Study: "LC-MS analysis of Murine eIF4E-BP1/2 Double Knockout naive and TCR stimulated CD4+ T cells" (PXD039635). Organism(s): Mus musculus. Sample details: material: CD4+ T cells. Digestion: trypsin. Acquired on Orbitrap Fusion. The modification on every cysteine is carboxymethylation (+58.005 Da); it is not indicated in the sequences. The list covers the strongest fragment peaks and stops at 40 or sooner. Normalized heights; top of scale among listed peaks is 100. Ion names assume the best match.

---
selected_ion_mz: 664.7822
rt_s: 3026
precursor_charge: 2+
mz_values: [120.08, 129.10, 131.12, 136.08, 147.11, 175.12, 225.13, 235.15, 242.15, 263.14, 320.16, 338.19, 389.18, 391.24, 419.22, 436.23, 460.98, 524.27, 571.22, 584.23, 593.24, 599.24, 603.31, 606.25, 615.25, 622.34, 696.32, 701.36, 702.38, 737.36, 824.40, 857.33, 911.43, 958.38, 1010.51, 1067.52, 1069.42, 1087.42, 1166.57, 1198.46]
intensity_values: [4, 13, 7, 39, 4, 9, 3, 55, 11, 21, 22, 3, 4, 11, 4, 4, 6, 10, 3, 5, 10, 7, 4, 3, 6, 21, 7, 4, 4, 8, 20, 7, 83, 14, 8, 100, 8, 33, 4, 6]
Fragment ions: 175.12 y1 +R, 338.19 y2 +Y, 524.27 y3 +W, 696.32 y5 +GD, 857.33 y6 +C, 958.38 y7 +T, 1087.42 y8 +E, 242.15 b2 +IQ, 1069.42 y8-H2O, 1198.46 y9-NH3, 599.24 y9-H2O^2, 225.13 b2-NH3, 615.25 b5-H2O, 136.08 immonium Y
Leading candidate: IQETCGDWYR [almost certain, 99%]
PTMs: only the fixed ones
Formula: C57H81N15O20S
Monoisotopic mass: 1327.5503 Da
Precursor mass error: -0.3 ppm
Explained intensity: 27%
Backbone bonds with an ion: 7 of 9
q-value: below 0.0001
Source protein: Dedicator of cytokinesis protein 2 (Dock2, Q8C3J5)
Order not fixed by the main ion series: I1-Q2, G6-D7
Looks chimeric with: YVGVSSDSVGGFR (2+, m/z 665.33): 263.14 b2, 320.16 b3, 436.23 y4, 622.34 y6, 737.36 y7, 824.40 y8, 911.43 y9, 1067.52 y11